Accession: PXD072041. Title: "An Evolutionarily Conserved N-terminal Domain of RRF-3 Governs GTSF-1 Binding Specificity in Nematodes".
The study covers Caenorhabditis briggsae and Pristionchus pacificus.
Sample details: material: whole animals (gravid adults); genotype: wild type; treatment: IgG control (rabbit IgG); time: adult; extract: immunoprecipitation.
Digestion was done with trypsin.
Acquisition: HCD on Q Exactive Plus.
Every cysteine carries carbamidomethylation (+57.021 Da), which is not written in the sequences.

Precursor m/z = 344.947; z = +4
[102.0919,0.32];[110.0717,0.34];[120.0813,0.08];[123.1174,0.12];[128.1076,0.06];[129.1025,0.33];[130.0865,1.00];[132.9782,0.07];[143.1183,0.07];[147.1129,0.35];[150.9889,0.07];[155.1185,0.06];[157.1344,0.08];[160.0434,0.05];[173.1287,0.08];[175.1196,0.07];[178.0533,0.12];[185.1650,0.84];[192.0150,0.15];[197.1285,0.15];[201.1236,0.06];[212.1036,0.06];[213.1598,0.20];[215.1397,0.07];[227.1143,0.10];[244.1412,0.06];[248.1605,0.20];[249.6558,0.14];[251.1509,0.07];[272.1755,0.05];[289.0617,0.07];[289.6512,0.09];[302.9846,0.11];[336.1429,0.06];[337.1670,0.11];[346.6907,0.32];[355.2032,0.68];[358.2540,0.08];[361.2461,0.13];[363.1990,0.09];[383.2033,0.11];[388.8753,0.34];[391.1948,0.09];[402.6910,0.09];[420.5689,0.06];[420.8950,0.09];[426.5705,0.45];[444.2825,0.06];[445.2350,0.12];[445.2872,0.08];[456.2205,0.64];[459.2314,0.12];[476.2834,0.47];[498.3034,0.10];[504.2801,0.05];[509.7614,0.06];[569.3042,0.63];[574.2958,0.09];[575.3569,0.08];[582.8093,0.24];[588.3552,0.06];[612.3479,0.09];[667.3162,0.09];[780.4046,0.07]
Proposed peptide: VLSRPDPNHLTK 0.99
Modifications: none; Formula: C60H101N19O18; Observed mass: 1375.759 Da; Order not shown by the fragments: S3-D6
Annotated peaks: [(147.1129, "y1"), (248.1605, "y2"), (361.2461, "y3"), (498.3034, "y4"), (249.6558, "y4++"), (612.3479, "y5"), (355.2032, "y6++"), (582.8093, "y10++"), (388.8753, "y10+++"), (426.5705, "y11+++"), (213.1598, "b2"), (129.1025, "y1-H2O"), (130.0865, "y1-NH3"), (346.6907, "y6-NH3++"), (574.2958, "y10-NH3++"), (185.1650, "a2"), (173.1287, "LS-CO internal"), (197.1285, "LT-H2O internal"), (201.1236, "LS internal"), (212.1036, "PN internal"), (215.1397, "LT internal"), (244.1412, "SR internal"), (251.1509, "HL internal"), (456.2205, "SRPD internal"), (110.0717, "H immonium")]